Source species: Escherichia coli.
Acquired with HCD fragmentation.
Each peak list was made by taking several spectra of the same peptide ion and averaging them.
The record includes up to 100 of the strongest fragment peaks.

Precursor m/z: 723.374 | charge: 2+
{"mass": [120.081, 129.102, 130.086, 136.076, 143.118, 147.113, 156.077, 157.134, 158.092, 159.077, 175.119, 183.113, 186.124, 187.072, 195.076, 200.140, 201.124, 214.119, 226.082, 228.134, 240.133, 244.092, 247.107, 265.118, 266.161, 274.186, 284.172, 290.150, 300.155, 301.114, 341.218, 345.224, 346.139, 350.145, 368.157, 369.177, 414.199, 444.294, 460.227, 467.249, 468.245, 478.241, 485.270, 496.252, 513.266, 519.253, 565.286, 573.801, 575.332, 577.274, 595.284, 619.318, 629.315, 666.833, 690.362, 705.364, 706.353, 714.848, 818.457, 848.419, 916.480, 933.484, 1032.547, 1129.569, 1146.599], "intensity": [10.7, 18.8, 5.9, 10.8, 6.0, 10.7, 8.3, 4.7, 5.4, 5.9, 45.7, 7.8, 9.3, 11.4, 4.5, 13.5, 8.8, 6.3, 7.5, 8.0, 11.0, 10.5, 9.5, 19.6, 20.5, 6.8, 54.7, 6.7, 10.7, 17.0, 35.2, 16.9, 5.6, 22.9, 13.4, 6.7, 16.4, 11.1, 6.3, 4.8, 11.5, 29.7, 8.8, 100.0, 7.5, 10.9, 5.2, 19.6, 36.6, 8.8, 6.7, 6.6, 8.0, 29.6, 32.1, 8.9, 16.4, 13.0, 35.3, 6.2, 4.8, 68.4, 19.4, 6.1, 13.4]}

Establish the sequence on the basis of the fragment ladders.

The neutral mass of the precursor (m/z 723.374, 2+) is 1444.733 Da.

y series | from C-terminus | start H2O + H+ (19.018):
y1 175.119: +156.101 = R
y2 274.186: +99.067 = V
y3 345.224: +71.038 = A
y4 444.294: +99.070 = V
y5 575.332: +131.038 = M
y6 690.362: +115.030 = D
y7 818.457: +128.095 = K
y8 933.484: +115.027 = D
y9 1032.547: +99.063 = V
y10 1146.599: +114.052 = N
MH+ exceeds the last y ion by 299.14, corresponding to a stretch of undetermined residues

b ladder from the N-terminus, baseline proton = 1.007:
b? 300.155: +299.148 = a gap that may be L/I + W (this step gives no order)
b? 414.199: +114.044 = N
b? 513.266: +99.067 = V

The steps fix <gap 299.148>NVDKDMVAVR, where a mass stands for residues that they leave open.

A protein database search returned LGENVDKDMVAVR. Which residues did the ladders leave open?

299.148: LGE, 299.148 by calculation
The peptide's calculated mass is 1444.734 Da.

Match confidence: 0.99
Fragment ions: 143.118 (a(2)), 158.092 (y(1)-NH3), 159.077 (int. GE-CO), 175.119 (y(1)), 186.124 (int. NV-CO), 187.072 (int. GE), 214.119 (int. NV), 226.082 (int. EN-H2O), 244.092 (int. EN), 274.186 (y(2)), 300.155 (b(3)), 301.114 (int. GEN), 345.224 (y(3)), 346.139 (int. DMV), 414.199 (b(4)), 444.294 (y(4)), 467.249 (y(8)^2), 485.270 (a(5)), 513.266 (b(5)), 565.286 (y(10)-NH3^2), 573.801 (y(10)^2), 575.332 (y(5)), 629.315 (y(11)-H2O^2), 666.833 (y(12)^2), 690.362 (y(6)), 818.457 (y(7)), 933.484 (y(8)), 1032.547 (y(9)), 1129.569 (y(10)-NH3), 1146.599 (y(10))